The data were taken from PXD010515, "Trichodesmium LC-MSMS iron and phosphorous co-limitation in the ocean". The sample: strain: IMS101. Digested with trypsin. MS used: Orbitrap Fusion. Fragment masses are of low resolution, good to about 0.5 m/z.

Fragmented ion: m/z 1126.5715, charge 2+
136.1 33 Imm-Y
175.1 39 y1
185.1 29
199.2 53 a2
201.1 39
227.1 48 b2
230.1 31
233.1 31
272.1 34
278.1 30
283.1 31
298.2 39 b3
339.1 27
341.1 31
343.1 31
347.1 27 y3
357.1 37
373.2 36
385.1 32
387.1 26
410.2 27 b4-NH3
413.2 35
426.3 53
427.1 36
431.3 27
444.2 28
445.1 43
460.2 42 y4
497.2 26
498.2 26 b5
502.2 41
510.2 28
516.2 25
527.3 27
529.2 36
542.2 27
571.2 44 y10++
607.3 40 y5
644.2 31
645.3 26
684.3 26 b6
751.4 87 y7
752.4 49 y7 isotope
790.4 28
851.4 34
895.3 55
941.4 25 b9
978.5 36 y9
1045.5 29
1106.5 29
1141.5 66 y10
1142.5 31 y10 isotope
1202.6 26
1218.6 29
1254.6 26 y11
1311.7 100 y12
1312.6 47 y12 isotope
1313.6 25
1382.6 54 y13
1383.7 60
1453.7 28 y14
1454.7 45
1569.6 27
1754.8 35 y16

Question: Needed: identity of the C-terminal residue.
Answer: Arginine, R.

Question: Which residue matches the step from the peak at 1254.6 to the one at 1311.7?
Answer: Measured gap 57.1 versus residue mass 57.0: a match to glycine (G).

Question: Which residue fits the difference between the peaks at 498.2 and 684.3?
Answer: A gap of 186.1 fits tryptophan (W), residue mass 186.1.

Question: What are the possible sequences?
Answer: IIAEAWDAAGLYQVGSFIGDR (0.99)